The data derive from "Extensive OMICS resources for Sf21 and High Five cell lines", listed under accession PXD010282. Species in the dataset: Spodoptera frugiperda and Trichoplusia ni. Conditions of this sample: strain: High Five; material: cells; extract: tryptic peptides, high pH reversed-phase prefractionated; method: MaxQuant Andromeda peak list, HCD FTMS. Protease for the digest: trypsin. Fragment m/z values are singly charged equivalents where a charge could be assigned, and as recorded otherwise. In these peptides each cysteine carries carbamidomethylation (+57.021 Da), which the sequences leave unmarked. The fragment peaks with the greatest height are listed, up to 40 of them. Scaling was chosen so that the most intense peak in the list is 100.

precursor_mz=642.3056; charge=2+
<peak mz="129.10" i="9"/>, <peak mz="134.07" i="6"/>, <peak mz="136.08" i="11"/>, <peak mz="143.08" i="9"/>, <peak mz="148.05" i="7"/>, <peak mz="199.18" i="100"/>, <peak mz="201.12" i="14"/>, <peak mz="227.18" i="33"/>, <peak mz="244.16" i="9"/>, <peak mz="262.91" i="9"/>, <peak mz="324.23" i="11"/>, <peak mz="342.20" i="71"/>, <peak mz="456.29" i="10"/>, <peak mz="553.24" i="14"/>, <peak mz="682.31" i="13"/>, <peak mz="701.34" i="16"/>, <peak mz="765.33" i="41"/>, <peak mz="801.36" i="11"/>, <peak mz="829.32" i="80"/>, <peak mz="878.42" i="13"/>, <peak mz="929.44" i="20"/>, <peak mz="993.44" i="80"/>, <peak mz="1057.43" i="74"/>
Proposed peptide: LLDIM(+15.99)EGMM(+15.99)AK (about even, 45%) / LLDIM(+15.99)EGM(+15.99)MAK (about even, 40%)
The fragments leave the site open.
Species: Trichoplusia ni | Precursor neutral mass: 1282.597 Da
Peaks accounted for under the best match: 553.24 y5; 829.32 y7; 1057.43 y9; 227.18 b2; 342.20 b3; 129.10 y1-H2O; 201.12 y2-NH3; 993.44 y9-CH4SO; 199.18 a2